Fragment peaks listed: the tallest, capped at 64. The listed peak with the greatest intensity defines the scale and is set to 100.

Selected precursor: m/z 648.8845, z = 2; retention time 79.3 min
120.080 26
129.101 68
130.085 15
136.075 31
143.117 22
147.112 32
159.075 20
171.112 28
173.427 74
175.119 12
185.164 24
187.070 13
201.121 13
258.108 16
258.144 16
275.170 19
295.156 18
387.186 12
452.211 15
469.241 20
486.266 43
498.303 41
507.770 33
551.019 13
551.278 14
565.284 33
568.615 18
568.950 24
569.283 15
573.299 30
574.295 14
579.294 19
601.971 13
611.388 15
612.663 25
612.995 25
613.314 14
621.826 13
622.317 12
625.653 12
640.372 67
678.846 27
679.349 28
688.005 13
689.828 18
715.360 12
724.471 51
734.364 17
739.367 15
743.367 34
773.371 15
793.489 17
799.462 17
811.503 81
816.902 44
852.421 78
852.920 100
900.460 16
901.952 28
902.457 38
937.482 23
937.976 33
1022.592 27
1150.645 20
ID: RLIDIISPNQK - secure, 99%
Theoretical neutral mass: 1295.7561 Da
Mass error: -1.3 ppm
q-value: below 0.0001
Taxon: [Clostridium] asparagiforme
Measured neutral mass: 1295.754 Da
Order not fixed by the main ion series: R1-D4, P8-N9
Fragment annotation: 129.101 y1-H2O | 130.085 y1-NH3 | 147.112 y1 | 258.144 y2-NH3 | 275.170 y2 | 469.241 y4-NH3 | 486.266 y4 | 498.303 b4 | 573.299 y5 | 611.388 b5 | 640.372 parent-NH3^2+ | 724.471 b6 | 793.489 b7-H2O | 799.462 y7 | 811.503 b7 | 1022.592 b9 | 1150.645 b10

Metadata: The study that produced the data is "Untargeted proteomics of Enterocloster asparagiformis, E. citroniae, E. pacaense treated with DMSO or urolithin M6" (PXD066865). Sample details: material: cell lysate; treatment: vehicle (DMSO); time: 4 h. Digestion of the proteins employed trypsin. Measured on Orbitrap Fusion.